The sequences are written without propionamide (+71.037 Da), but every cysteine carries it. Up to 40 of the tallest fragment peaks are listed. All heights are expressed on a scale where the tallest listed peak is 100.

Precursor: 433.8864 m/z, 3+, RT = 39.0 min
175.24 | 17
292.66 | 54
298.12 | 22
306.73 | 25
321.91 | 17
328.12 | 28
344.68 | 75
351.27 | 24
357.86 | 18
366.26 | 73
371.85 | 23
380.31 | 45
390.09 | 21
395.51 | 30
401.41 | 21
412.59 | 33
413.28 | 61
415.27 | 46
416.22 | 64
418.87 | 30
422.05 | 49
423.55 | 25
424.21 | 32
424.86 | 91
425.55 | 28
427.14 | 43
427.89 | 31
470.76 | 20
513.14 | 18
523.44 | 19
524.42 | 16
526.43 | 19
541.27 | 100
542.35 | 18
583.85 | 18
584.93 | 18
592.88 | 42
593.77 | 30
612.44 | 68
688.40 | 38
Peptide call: LRENVFQEHQ
Conf.: 0.99
Chemical formula: C56H86N18O18 | Calculated monoisotopic mass: 1298.6367 Da | From protein: Src substrate cortactin (CTTN, Q14247) | Species: Homo sapiens | Order taken from the database: L1-V5, E8-Q10
Explained peaks:
413.28: y3
541.27: y4
688.40: y5
344.68: y5++
612.44: b5
306.73: b5++
380.31: b6++
542.35: y4 13C

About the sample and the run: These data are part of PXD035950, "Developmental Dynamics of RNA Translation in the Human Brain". Sample organism: Homo sapiens. Protease used: trypsin. Fragmentation: CID; instrument: LTQ Orbitrap Velos. Fragments were measured at unit resolution, so match them within 0.5 m/z.